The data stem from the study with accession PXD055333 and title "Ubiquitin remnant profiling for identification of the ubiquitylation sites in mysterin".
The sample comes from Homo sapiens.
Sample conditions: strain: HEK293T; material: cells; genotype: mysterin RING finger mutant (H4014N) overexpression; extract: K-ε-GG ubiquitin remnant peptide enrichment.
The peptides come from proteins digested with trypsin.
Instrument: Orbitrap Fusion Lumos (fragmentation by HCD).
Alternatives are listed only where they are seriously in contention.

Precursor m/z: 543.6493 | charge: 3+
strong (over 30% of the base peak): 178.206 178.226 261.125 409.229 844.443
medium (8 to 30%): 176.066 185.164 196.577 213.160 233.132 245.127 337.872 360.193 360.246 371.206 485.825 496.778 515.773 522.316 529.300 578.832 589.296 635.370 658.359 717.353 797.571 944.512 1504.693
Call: M[+15.9949]LVLVLGDLHIPHR 99%
Chemical formula: C74H125N21O18S
Matched intensity: 35%
Cleavages seen: 7 of 13
From protein: Vacuolar protein sorting-associated protein 29 (VPS29, Q9UBQ0)
Residues: 1-14
Organism: Homo sapiens
Residues the ladder does not order: M1-L2, G7-H10, P12-R14
Peak annotations:
| m/z | ion |
|---|---|
| 409.229 | y_3 |
| 522.316 | y_4 |
| 944.512 | y_8 |
| 529.300 | y_9 2+ |
| 578.832 | y_10 2+ |
| 635.370 | y_11 2+ |
| 261.125 | b_2 |
| 360.193 | b_3 |
| 233.132 | a_2 |